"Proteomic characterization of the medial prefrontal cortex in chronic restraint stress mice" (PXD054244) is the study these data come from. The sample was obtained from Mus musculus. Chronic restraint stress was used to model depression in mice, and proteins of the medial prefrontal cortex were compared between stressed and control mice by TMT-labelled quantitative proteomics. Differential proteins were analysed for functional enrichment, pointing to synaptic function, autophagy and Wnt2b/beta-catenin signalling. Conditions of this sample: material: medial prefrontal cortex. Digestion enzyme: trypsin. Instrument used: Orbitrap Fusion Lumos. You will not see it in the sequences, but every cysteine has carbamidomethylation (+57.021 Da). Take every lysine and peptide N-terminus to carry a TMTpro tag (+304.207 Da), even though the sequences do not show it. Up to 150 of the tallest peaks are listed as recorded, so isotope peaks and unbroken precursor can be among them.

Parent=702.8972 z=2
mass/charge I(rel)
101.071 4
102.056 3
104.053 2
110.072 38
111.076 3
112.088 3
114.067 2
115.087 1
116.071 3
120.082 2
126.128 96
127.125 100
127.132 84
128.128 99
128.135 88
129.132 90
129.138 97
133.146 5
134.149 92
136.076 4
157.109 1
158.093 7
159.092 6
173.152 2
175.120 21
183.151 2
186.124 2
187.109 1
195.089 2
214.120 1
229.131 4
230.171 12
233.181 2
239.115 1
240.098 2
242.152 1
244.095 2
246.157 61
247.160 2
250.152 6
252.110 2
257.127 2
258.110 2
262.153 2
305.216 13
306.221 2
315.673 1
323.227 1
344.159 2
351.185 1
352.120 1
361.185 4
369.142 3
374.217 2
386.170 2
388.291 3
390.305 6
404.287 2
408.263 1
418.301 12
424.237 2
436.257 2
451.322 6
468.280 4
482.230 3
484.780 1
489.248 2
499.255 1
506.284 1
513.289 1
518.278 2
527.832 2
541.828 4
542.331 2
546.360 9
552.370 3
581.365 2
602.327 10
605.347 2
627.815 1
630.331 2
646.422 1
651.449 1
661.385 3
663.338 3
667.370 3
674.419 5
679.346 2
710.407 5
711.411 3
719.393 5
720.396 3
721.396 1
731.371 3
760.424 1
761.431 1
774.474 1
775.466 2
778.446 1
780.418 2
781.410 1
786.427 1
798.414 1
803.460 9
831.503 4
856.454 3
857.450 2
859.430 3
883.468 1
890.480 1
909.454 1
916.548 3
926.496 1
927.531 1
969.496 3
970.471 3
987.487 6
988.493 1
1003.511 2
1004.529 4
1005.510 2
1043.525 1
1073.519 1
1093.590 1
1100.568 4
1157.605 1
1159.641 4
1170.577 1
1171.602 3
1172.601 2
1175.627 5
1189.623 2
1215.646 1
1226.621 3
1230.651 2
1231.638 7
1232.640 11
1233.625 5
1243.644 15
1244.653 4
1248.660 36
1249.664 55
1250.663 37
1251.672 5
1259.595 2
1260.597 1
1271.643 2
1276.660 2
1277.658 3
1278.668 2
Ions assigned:
101.071: imm(Q)
102.056: imm(E)
112.088: imm(R-NH3)
126.128: reporter
127.125: reporter
127.132: reporter
128.128: reporter
128.135: reporter
129.132: reporter
129.138: reporter
133.146: reporter
134.149: reporter
157.109: y1-H2O
158.093: y1-NH3
175.120: y1
229.131: y2-NH3
246.157: y2
247.160: y2 iso1
305.216: intact tag
306.221: intact tag iso1
344.159: y3-NH3
361.185: y3
386.170: internal QQE
390.305: a1
418.301: b1
489.248: y4
499.255: internal QQEL
546.360: b2
602.327: y5
646.422: a3
674.419: b3
731.371: y6
775.466: a4
786.427: b4-NH3
803.460: b4
859.430: y7
916.548: b5
970.471: y8-NH3
987.487: y8
988.493: y8 iso1
1159.641: b7
Peptide call: LQQELQDAR
Reliability: 99%
Modifications: only the fixed ones
Chemical formula: C53[13C]7H102N16[15N]2O20
Intensity explained: 69%
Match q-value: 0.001
Protein: Janus kinase and microtubule interacting protein 2 (Jakmip2, D3YXK0)
Location: 570-578
Species: Mus musculus
Precursor neutral mass: 1403.780 Da
Residues the ladder does not order: none